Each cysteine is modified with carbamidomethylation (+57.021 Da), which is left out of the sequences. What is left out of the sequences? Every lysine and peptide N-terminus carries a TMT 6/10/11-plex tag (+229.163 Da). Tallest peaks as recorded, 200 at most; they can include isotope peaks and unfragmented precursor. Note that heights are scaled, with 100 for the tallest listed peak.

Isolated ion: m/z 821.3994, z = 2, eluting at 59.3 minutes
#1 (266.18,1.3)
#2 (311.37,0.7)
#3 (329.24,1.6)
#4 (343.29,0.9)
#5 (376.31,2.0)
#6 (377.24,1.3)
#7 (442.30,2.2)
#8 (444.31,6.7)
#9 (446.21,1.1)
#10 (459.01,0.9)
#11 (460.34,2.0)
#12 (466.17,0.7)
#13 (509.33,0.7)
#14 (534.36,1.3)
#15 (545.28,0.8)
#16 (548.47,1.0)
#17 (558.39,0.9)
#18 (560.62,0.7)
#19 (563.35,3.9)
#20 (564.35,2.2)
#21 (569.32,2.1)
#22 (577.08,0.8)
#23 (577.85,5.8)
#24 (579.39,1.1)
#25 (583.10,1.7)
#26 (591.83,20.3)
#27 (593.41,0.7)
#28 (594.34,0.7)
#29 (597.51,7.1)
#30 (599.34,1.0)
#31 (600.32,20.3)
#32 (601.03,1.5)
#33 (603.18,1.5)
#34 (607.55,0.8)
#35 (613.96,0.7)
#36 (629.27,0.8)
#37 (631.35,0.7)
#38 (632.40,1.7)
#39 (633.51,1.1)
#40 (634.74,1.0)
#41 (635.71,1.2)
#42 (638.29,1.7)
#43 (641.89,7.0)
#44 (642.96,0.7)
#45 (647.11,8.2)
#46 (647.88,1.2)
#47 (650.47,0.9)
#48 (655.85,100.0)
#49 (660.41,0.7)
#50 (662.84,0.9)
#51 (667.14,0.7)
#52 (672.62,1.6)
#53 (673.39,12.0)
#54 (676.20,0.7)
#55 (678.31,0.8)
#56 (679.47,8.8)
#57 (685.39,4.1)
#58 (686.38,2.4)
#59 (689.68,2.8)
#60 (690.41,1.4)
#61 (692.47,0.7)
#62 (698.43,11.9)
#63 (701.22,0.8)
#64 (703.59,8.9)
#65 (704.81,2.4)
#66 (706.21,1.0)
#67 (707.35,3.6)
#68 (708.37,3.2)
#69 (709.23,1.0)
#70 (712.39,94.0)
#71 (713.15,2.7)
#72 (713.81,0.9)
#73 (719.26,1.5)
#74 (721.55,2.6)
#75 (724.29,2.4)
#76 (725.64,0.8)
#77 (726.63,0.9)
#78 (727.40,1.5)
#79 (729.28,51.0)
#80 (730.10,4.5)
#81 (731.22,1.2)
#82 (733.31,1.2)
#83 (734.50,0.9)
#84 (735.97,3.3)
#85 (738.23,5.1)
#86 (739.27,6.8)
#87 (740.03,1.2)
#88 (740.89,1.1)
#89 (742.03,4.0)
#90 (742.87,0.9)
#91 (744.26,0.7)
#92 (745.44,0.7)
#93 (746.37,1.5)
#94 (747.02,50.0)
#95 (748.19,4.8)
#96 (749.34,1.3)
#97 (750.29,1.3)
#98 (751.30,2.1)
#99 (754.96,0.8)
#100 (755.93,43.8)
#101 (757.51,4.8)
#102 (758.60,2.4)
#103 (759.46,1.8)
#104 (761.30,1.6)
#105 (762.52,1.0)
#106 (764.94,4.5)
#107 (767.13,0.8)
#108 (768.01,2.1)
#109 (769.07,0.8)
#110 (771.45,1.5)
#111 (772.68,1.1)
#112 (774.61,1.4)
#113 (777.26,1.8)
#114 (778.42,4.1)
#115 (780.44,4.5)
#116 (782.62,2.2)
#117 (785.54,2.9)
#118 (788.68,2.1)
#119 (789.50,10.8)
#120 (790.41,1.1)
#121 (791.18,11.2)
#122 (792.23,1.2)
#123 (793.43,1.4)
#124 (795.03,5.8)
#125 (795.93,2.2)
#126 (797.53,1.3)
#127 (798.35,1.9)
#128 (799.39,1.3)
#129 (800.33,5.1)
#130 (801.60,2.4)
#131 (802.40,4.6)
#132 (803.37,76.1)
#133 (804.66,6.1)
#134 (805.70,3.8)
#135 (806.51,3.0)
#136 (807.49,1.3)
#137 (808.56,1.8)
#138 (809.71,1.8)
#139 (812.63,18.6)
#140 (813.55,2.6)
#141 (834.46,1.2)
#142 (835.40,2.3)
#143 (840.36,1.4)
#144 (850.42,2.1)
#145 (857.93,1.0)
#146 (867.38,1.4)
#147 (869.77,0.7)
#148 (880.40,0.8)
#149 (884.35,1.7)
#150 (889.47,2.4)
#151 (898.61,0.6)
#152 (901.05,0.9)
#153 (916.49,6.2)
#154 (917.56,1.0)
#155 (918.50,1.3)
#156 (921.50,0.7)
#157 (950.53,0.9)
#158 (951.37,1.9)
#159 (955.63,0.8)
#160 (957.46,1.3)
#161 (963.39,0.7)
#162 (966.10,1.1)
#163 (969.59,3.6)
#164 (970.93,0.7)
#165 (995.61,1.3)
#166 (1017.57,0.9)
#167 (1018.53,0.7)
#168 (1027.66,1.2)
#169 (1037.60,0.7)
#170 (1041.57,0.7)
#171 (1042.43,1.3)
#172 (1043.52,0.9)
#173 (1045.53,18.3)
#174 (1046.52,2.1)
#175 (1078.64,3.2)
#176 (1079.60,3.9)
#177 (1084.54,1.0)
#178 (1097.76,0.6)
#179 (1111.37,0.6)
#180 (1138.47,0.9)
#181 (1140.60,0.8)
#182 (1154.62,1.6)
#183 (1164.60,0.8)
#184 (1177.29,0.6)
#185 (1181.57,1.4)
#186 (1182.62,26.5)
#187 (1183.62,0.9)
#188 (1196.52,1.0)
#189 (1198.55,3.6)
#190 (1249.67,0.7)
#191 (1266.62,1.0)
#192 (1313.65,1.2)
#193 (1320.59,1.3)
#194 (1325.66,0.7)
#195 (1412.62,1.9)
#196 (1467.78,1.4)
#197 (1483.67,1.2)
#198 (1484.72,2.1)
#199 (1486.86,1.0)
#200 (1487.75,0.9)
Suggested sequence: VDNDENEHQLSL (confidence 99%)
Mods: only the fixed ones
Chemical formula: C65[13C]4H109N18[15N]O27
Monoisotopic mass: 1640.7845 Da
Intensity explained: 47%
Cleavages seen: 9 of 11
Taxon: Homo sapiens
Neutral mass: 1640.784 Da
Specificity: one end was not made by the enzyme
Order not shown by the fragments: V1-D2, N3-D4
Ion assignments:
597.51	y5
969.59	y8
1198.55	y10
444.31	b2
673.39	b4
802.40	b5
916.49	b6
1045.53	b7
1182.62	b8
591.83	b8^2
655.85	b9^2
712.39	b10^2
755.93	b11^2
442.30	y4-H2O
785.54	b5-NH3
703.59	b10-H2O^2
747.02	b11-H2O^2
812.63	p-H2O^2
917.56	b6 M+1
1046.52	b7 M+1
1183.62	b8 M+1

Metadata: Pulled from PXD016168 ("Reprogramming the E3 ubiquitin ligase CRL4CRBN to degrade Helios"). The sample was prepared from Homo sapiens. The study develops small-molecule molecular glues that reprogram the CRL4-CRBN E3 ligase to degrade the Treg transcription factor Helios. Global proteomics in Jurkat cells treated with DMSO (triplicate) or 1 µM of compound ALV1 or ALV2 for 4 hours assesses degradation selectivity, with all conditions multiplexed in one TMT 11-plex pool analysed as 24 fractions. Recorded for this sample: run type: fraction series; strain: Jurkat; material: cells; health: T-cell acute lymphoblastic leukemia cell line; time: 4 hours; tmt channels: vehicle (DMSO) x3, ALV1 1 µM, ALV2 1 µM; fraction: 21. The digesting enzyme was trypsin. MS2 spectra: CID, acquired on Orbitrap Fusion Lumos. Low-resolution MS/MS; allow 0.5 m/z on fragment masses.